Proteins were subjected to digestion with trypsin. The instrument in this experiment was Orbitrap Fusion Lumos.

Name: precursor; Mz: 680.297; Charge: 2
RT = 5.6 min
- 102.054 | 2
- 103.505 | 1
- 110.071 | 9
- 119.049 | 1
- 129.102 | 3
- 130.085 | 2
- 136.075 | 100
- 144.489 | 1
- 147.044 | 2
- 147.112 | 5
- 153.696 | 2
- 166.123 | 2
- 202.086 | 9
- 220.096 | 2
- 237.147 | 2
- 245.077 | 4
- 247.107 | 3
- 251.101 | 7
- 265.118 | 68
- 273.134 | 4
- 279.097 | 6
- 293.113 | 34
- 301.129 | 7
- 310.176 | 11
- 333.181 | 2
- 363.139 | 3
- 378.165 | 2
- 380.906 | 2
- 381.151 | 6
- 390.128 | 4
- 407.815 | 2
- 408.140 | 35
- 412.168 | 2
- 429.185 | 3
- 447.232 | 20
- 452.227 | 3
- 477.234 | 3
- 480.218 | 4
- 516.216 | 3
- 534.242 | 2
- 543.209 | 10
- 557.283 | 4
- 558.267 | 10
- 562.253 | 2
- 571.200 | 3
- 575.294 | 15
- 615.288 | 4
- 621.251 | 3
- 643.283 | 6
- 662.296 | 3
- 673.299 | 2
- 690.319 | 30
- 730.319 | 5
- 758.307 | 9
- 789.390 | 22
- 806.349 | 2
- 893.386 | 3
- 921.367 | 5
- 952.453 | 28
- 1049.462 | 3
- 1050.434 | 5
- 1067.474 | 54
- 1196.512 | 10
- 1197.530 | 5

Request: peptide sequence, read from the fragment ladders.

Charge 2+ and m/z 680.297 put the neutral mass of the precursor at 1358.579 Da.

From a start of water plus a proton (19.018), the y ions read from the C-terminal end:
y1 147.112: +128.094 = K
y2 310.176: +163.064 = Y
y3 447.232: +137.056 = H
y4 575.294: +128.062 = Q
y5 690.319: +115.025 = D
y6 789.390: +99.071 = V
y7 952.453: +163.063 = Y
y8 1067.474: +115.021 = D
y9 1196.512: +129.038 = E
How far from the last y ion to MH+? 163.07 = Y

Here is the b series, read from the N-terminus and starting from a proton (1.007):
b2 293.113: +292.106 = a gap that fits E + Y (order open)
b3 408.140: +115.027 = D
b4 571.200: +163.060 = Y

Assigned peptide YEDYVDQHYK, theoretical mass 1358.578 Da.

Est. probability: 99%
Annotation: 102.05: E immonium | 110.07: H immonium | 129.10: y1-H2O | 130.09: y1-NH3 | 136.08: Y immonium | 147.11: y1 | 245.08: int. ED | 251.10: int. DY-CO | 265.12: a2 | 273.13: int. HY-CO | 279.10: int. DY | 293.11: b2 | 301.13: int. HY | 310.18: y2 | 378.17: int. DYV | 381.15: int. DQH | 390.13: b3-H2O | 408.14: b3 | 429.19: int. QHY | 447.23: y3 | 480.22: int. VDQH | 534.24: y8^2 | 543.21: a4 | 557.28: y4-H2O | 558.27: y4-NH3 | 571.20: b4 | 575.29: y4 | 673.30: y5-NH3 | 690.32: y5 | 789.39: y6 | 952.45: y7 | 1049.46: y8-H2O | 1067.47: y8 | 1196.51: y9